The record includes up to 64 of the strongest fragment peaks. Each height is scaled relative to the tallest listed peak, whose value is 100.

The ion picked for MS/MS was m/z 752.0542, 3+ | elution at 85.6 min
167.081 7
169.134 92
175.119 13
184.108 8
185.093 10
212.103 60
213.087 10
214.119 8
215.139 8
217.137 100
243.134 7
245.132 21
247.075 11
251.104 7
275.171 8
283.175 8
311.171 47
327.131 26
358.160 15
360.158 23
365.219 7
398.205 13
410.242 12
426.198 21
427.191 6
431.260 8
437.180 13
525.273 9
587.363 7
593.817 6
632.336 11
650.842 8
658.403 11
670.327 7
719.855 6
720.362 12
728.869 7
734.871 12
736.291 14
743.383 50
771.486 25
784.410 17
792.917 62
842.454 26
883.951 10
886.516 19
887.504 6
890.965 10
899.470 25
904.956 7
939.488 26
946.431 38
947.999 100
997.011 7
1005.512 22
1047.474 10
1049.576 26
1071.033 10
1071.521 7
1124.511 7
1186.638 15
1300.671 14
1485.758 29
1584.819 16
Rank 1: IMDPNVVGQNHYDIARGVQK, high
Modified residues: none
Theoretical neutral mass: 2253.1324 Da
Precursor mass error: +3.7 ppm
Matched intensity: 74%
Backbone bonds with an ion: 16 of 19
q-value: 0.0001
Protein: ATP synthase subunit beta, mitochondrial (atp-2, P46561)
Stretches of unproven order: G8-Q9, G17-V18, Q19-K20
Fragment annotation:
167.081 7 n/a
169.134 92 n/a
175.119 13 n/a
184.108 8 int. PN-28
185.093 10 int. DP-28
212.103 60 int. PN
213.087 10 int. DP
214.119 8 int. NV
215.139 8 n/a
217.137 100 a2
243.134 7 n/a
245.132 21 b2
247.075 11 int. MD
251.104 7 n/a
275.171 8 y2
283.175 8 n/a
311.171 47 int. PNV
327.131 26 int. DPN
358.160 15 n/a
360.158 23 b3
365.219 7 n/a
398.205 13 n/a
410.242 12 int. PNVV
426.198 21 int. DPNV
427.191 6 n/a
431.260 8 y4
437.180 13 n/a
525.273 9 n/a
587.363 7 y5
593.817 6 y10^2
632.336 11 y17^3
650.842 8 y11^2
658.403 11 y6
670.327 7 b6
719.855 6 n/a
720.362 12 n/a
728.869 7 n/a
734.871 12 y13-17^2
736.291 14 n/a
743.383 50 y13^2
771.486 25 y7
784.410 17 y14-17^2
792.917 62 y14^2
842.454 26 y15^2
883.951 10 n/a
886.516 19 y8
887.504 6 n/a
890.965 10 y16-17^2
899.470 25 y16^2
904.956 7 n/a
939.488 26 y17-17^2
946.431 38 n/a
947.999 100 y17^2
997.011 7 y18-17^2
1005.512 22 y18^2
1047.474 10 n/a
1049.576 26 y9
1071.033 10 y19^2
1071.521 7 n/a
1124.511 7 n/a
1186.638 15 y10
1300.671 14 y11
1485.758 29 y13
1584.819 16 y14

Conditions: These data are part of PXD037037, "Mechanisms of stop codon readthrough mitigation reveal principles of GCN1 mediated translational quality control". Species listed for the study: Caenorhabditis elegans and Homo sapiens. The proteins had been digested by trypsin. Tandem mass spectra were obtained on Q Exactive HF by means of HCD fragmentation.